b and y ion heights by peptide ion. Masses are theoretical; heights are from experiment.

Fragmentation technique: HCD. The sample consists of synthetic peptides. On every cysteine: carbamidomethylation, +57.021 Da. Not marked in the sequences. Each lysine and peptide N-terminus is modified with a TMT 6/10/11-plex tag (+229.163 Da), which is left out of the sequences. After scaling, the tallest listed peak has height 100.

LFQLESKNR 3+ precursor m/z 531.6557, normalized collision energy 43
m/z: 175.119; intensity: 72.02; ann: y1,
m/z: 289.162; intensity: 13.00; ann: y2,
m/z: 323.714; intensity: 4.00; ann: y3²⁺,
m/z: 343.254; intensity: 100.00; ann: b1,
m/z: 367.230; intensity: 41.99; ann: y4²⁺,
m/z: 431.751; intensity: 4.00; ann: y5²⁺,
m/z: 488.293; intensity: 6.00; ann: y6²⁺,
m/z: 490.323; intensity: 73.00; ann: b2,
m/z: 552.322; intensity: 7.00; ann: y7²⁺,
m/z: 618.381; intensity: 62.99; ann: b3,
m/z: 625.856; intensity: 26.00; ann: y8²⁺,
m/z: 646.420; intensity: 2.00; ann: y3,
m/z: 652.903; intensity: 4.00; ann: b7²⁺,
m/z: 709.924; intensity: 11.00; ann: b8²⁺,
m/z: 731.465; intensity: 16.00; ann: b4,
m/z: 733.452; intensity: 11.00; ann: y4,
m/z: 860.508; intensity: 11.00; ann: b5,
m/z: 862.494; intensity: 8.00; ann: y5,
m/z: 947.540; intensity: 5.00; ann: b6,
m/z: 975.578; intensity: 9.00; ann: y6,
m/z: 1103.637; intensity: 4.00; ann: y7,
m/z: 1250.705; intensity: 5.00; ann: y8

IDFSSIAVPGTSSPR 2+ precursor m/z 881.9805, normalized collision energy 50
m/z: 175.119; intensity: 34.01; ann: y1,
m/z: 272.172; intensity: 26.00; ann: y2,
m/z: 343.254; intensity: 30.00; ann: b1,
m/z: 359.204; intensity: 11.00; ann: y3,
m/z: 446.236; intensity: 6.00; ann: y4,
m/z: 458.281; intensity: 100.00; ann: b2,
m/z: 547.283; intensity: 2.00; ann: y5,
m/z: 605.350; intensity: 21.00; ann: b3,
m/z: 692.382; intensity: 28.00; ann: b4,
m/z: 701.358; intensity: 9.00; ann: y7,
m/z: 779.414; intensity: 37.99; ann: b5,
m/z: 800.426; intensity: 1.00; ann: y8,
m/z: 871.463; intensity: 1.00; ann: y9,
m/z: 892.498; intensity: 8.00; ann: b6,
m/z: 963.535; intensity: 4.00; ann: b7,
m/z: 984.547; intensity: 1.00; ann: y10

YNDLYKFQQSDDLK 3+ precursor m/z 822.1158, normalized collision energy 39
m/z: 376.276; intensity: 56.01; ann: y1,
m/z: 393.234; intensity: 25.00; ann: b1,
m/z: 489.360; intensity: 83.98; ann: y2,
m/z: 507.276; intensity: 14.00; ann: b2,
m/z: 604.387; intensity: 34.01; ann: y3,
m/z: 622.303; intensity: 100.00; ann: b3,
m/z: 628.358; intensity: 25.00; ann: b6²⁺,
m/z: 701.892; intensity: 12.00; ann: b7²⁺,
m/z: 719.414; intensity: 9.00; ann: y4,
m/z: 735.387; intensity: 26.00; ann: b4,
m/z: 765.922; intensity: 15.00; ann: b8²⁺,
m/z: 783.948; intensity: 7.00; ann: y9²⁺,
m/z: 806.446; intensity: 21.00; ann: y5,
m/z: 829.951; intensity: 7.00; ann: b9²⁺,
m/z: 865.480; intensity: 5.00; ann: y10²⁺,
m/z: 873.467; intensity: 2.00; ann: b10²⁺,
m/z: 898.451; intensity: 18.99; ann: b5,
m/z: 922.022; intensity: 13.00; ann: y11²⁺,
m/z: 930.980; intensity: 9.00; ann: b11²⁺,
m/z: 934.504; intensity: 9.00; ann: y6,
m/z: 979.535; intensity: 3.00; ann: y12²⁺,
m/z: 988.494; intensity: 16.00; ann: b12²⁺,
m/z: 1036.557; intensity: 5.00; ann: y13²⁺,
m/z: 1045.036; intensity: 2.00; ann: b13²⁺,
m/z: 1062.563; intensity: 5.00; ann: y7,
m/z: 1209.631; intensity: 10.00; ann: y8,
m/z: 1255.709; intensity: 2.00; ann: b6

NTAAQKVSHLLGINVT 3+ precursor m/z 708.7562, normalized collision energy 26
m/z: 333.177; intensity: 22.22; ann: y3,
m/z: 536.829; intensity: 11.11; ann: b6²⁺,
m/z: 586.364; intensity: 33.33; ann: b7²⁺,
m/z: 616.366; intensity: 22.22; ann: y6,
m/z: 629.880; intensity: 22.22; ann: b8²⁺,
m/z: 698.409; intensity: 88.90; ann: b9²⁺,
m/z: 754.951; intensity: 88.90; ann: b10²⁺,
m/z: 811.493; intensity: 100.00; ann: b11²⁺,
m/z: 840.004; intensity: 44.45; ann: b12²⁺,
m/z: 840.504; intensity: 33.33; ann: y14²⁺,
m/z: 896.546; intensity: 88.90; ann: b13²⁺,
m/z: 953.567; intensity: 33.33; ann: b14²⁺

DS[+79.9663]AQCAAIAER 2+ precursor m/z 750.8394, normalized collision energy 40
m/z: 175.119; intensity: 100.00; ann: y1,
m/z: 304.162; intensity: 11.00; ann: y2,
m/z: 315.682; intensity: 5.00; ann: y6²⁺,
m/z: 345.197; intensity: 66.02; ann: b1,
m/z: 375.199; intensity: 18.01; ann: y3,
m/z: 488.283; intensity: 9.00; ann: y4,
m/z: 512.195; intensity: 6.00; ann: b2,
m/z: 559.320; intensity: 10.00; ann: y5,
m/z: 630.357; intensity: 13.00; ann: y6,
m/z: 790.388; intensity: 17.00; ann: y7,
m/z: 871.322; intensity: 3.00; ann: b5,
m/z: 918.446; intensity: 10.00; ann: y8,
m/z: 942.359; intensity: 6.00; ann: b6,
m/z: 989.483; intensity: 25.00; ann: y9,
m/z: 1013.396; intensity: 9.00; ann: b7

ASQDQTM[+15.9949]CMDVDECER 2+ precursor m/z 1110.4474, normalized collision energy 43
m/z: 175.119; intensity: 49.00; ann: y1,
m/z: 301.207; intensity: 43.99; ann: b1,
m/z: 304.162; intensity: 9.00; ann: y2,
m/z: 388.239; intensity: 28.00; ann: b2,
m/z: 464.192; intensity: 37.01; ann: y3,
m/z: 516.298; intensity: 12.00; ann: b3,
m/z: 593.235; intensity: 87.01; ann: y4,
m/z: 631.325; intensity: 100.00; ann: b4,
m/z: 708.262; intensity: 10.00; ann: y5,
m/z: 759.383; intensity: 24.00; ann: b5,
m/z: 807.330; intensity: 58.98; ann: y6,
m/z: 860.431; intensity: 16.00; ann: b6,
m/z: 922.357; intensity: 5.00; ann: y7,
m/z: 1053.398; intensity: 8.00; ann: y8,
m/z: 1213.428; intensity: 6.00; ann: y9

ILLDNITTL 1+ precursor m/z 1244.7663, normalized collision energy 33
m/z: 343.254; intensity: 52.00; ann: b1,
m/z: 456.338; intensity: 58.98; ann: b2,
m/z: 569.422; intensity: 35.01; ann: b3,
m/z: 684.449; intensity: 100.00; ann: b4,
m/z: 798.492; intensity: 83.01; ann: b5,
m/z: 911.576; intensity: 45.00; ann: b6,
m/z: 1012.624; intensity: 20.00; ann: b7,
m/z: 1113.672; intensity: 9.00; ann: b8

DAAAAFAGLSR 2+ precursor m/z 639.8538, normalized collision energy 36
m/z: 175.119; intensity: 58.98; ann: y1,
m/z: 262.151; intensity: 10.00; ann: y2,
m/z: 345.197; intensity: 75.98; ann: b1,
m/z: 375.235; intensity: 3.00; ann: y3,
m/z: 416.234; intensity: 37.01; ann: b2,
m/z: 432.257; intensity: 10.00; ann: y4,
m/z: 487.271; intensity: 37.01; ann: b3,
m/z: 503.294; intensity: 13.00; ann: y5,
m/z: 558.308; intensity: 49.00; ann: b4,
m/z: 629.346; intensity: 100.00; ann: b5,
m/z: 650.362; intensity: 13.00; ann: y6,
m/z: 721.399; intensity: 18.99; ann: y7,
m/z: 776.414; intensity: 40.99; ann: b6,
m/z: 792.436; intensity: 25.00; ann: y8,
m/z: 847.451; intensity: 22.00; ann: b7,
m/z: 863.473; intensity: 26.00; ann: y9,
m/z: 904.473; intensity: 52.98; ann: b8,
m/z: 934.510; intensity: 62.01; ann: y10,
m/z: 1017.557; intensity: 10.00; ann: b9,
m/z: 1104.589; intensity: 9.00; ann: b10

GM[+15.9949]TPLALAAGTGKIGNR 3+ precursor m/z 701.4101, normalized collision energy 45
m/z: 175.119; intensity: 80.86; ann: y1,
m/z: 287.192; intensity: 45.58; ann: b1,
m/z: 289.162; intensity: 8.83; ann: y2,
m/z: 346.183; intensity: 27.93; ann: y3,
m/z: 434.227; intensity: 20.59; ann: b2,
m/z: 437.277; intensity: 5.88; ann: y6²⁺,
m/z: 459.267; intensity: 19.12; ann: y4,
m/z: 487.801; intensity: 7.35; ann: y7²⁺,
m/z: 516.312; intensity: 17.65; ann: y8²⁺,
m/z: 535.275; intensity: 88.23; ann: b3,
m/z: 551.830; intensity: 10.30; ann: y9²⁺,
m/z: 587.349; intensity: 17.65; ann: y10²⁺,
m/z: 643.891; intensity: 16.17; ann: y11²⁺,
m/z: 679.409; intensity: 23.54; ann: y12²⁺,
m/z: 735.951; intensity: 7.35; ann: y13²⁺,
m/z: 745.412; intensity: 36.77; ann: b5,
m/z: 784.478; intensity: 58.84; ann: y14²⁺,
m/z: 816.449; intensity: 39.70; ann: b6,
m/z: 835.002; intensity: 5.88; ann: y15²⁺,
m/z: 873.547; intensity: 23.54; ann: y6,
m/z: 929.533; intensity: 8.83; ann: b7,
m/z: 974.594; intensity: 14.71; ann: y7,
m/z: 1000.570; intensity: 7.35; ann: b8,
m/z: 1031.616; intensity: 70.61; ann: y8,
m/z: 1102.653; intensity: 88.23; ann: y9,
m/z: 1173.690; intensity: 100.00; ann: y10,
m/z: 1286.774; intensity: 48.54; ann: y11,
m/z: 1357.811; intensity: 36.77; ann: y12,
m/z: 1470.895; intensity: 10.30; ann: y13,
m/z: 1567.948; intensity: 17.65; ann: y14